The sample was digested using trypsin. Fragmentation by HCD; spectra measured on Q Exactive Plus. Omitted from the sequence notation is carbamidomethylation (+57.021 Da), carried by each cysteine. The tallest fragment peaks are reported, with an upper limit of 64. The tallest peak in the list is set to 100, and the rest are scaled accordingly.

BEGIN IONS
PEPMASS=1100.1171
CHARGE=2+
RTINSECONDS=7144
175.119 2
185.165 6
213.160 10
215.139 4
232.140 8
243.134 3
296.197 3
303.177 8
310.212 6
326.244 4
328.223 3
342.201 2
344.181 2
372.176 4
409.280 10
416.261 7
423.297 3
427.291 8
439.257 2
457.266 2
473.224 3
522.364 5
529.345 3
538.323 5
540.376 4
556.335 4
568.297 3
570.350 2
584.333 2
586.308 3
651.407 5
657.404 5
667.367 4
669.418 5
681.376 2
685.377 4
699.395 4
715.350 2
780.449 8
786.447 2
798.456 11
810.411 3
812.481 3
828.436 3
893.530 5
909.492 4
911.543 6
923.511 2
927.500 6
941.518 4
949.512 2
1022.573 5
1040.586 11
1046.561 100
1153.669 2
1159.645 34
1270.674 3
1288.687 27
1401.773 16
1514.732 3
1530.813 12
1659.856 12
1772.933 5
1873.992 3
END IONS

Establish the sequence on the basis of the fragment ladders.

A neutral mass of 2198.220 Da follows from the precursor at m/z 1100.1171 with charge 2+.

In the y series, reading runs from the C-terminus and begins at water plus a proton (19.018):
y1 175.119: +156.101 = R
y2 232.140: +57.021 = G
y3 303.177: +71.037 = A
y4 416.261: +113.084 = L/I
y5 529.345: +113.084 = L/I
y6 657.404: +128.059 = Q
y7 786.447: +129.043 = E
y8 949.512: +163.065 = Y
y9 1046.561: +97.049 = P
y10 1159.645: +113.084 = L/I
y11 1288.687: +129.042 = E
y12 1401.773: +113.086 = L/I
y13 1530.813: +129.040 = E
y14 1659.856: +129.043 = E
y15 1772.933: +113.077 = L/I
y16 1873.992: +101.059 = T
Gap from the last y ion to MH+: 325.23 = an unassigned stretch

Stepping through the b ions from the N-terminus, beginning from a proton (1.007):
b2 213.160: +212.153 = perhaps L/I + V (order unknown)
b3 326.244: +113.084 = L/I
b4 427.291: +101.047 = T
b5 540.376: +113.085 = L/I
b6 669.418: +129.042 = E
b7 798.456: +129.038 = E
b8 911.543: +113.087 = L/I
b9 1040.586: +129.043 = E
b10 1153.669: +113.083 = L/I

Partial sequence: [gap 212.153]LTLEELELPYEQLLAGR. L is written for L/I.

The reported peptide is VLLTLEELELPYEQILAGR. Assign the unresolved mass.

VL accounts for the 212.153 gap (calc. 212.152).
Its calculated mass is 2198.220 Da, and the precursor gives 2198.220.

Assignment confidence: 99%
Peak identities: {"y(9)": 1046.56, "y(10)": 1159.65, "y(11)": 1288.69, "y(12)": 1401.77, "y(13)": 1530.81, "y(14)": 1659.86, "b(7)": 798.46, "b(9)": 1040.59, "b(2)": 213.16, "b(4)-18": 409.28, "y(2)": 232.14, "y(3)": 303.18, "b(7)-18": 780.45, "b(4)": 427.29, "y(4)": 416.26, "b(8)": 911.54, "internal LLT-18": 310.21, "a(2)": 185.17, "b(6)-18": 651.41, "b(9)-18": 1022.57, "y(15)": 1772.93, "b(6)": 669.42, "b(5)-18": 522.36, "y(6)": 657.40, "b(8)-18": 893.53, "internal LT": 215.14, "b(3)": 326.24, "internal LEE": 372.18, "b(5)": 540.38, "y(5)": 529.35, "y(16)": 1873.99, "internal TLEE": 473.22, "y(11)-18": 1270.67, "internal LLT": 328.22, "internal LE": 243.13, "y(1)": 175.12, "y(8)": 949.51, "internal LTLE": 457.27, "b(10)": 1153.67, "internal TLE": 344.18, "y(7)": 786.45}